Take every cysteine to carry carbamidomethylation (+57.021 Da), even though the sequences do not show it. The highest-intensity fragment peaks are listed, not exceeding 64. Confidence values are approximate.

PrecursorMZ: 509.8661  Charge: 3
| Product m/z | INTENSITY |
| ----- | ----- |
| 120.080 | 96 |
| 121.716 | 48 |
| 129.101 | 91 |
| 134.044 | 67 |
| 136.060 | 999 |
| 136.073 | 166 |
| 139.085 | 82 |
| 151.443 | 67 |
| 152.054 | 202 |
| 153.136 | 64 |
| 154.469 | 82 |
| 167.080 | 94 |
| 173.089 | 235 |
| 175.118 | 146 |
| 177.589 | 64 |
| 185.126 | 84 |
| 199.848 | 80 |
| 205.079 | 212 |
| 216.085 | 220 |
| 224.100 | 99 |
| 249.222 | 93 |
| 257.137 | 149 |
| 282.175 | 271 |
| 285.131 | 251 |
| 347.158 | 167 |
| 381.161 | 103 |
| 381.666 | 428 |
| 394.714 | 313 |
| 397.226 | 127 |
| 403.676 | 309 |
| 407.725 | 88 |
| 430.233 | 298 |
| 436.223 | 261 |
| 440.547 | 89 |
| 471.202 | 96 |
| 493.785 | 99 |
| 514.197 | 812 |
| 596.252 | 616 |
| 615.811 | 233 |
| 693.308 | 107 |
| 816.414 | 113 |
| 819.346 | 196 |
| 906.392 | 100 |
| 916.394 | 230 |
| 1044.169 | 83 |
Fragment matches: y1 +R (175.12), y3 +FN (436.22), y4 +C (596.25), y5 +P (693.31), y5^2 (347.16), b2 +HF (285.13), b4 +ND (514.20), y6-H3PO4^2 (381.67), y7-H3PO4 (819.35), y8-H3PO4 (916.39), b3-H2O (381.16), a2 (257.14), imm F (120.08)
Best hit: HFNDPGS(+79.97)PCFNR
How sure: 0.99
Other possibilities: none found
Mods: phosphorylation on S7 | Elemental formula: C62H87N20O22PS | Precursor error: +0.2 ppm | Share of listed intensity explained: 40% | Protein match: E3 ubiquitin-protein ligase RNF14 (RNF14, Q9UBS8) | Position in protein: 445-456 | Species: Homo sapiens | Observed mass: 1526.576 Da | Residues the ladder does not order: H1-F2, N3-D4, P5-S7, F10-N11

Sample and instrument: The analysed material came from Homo sapiens. MS used: Orbitrap Fusion.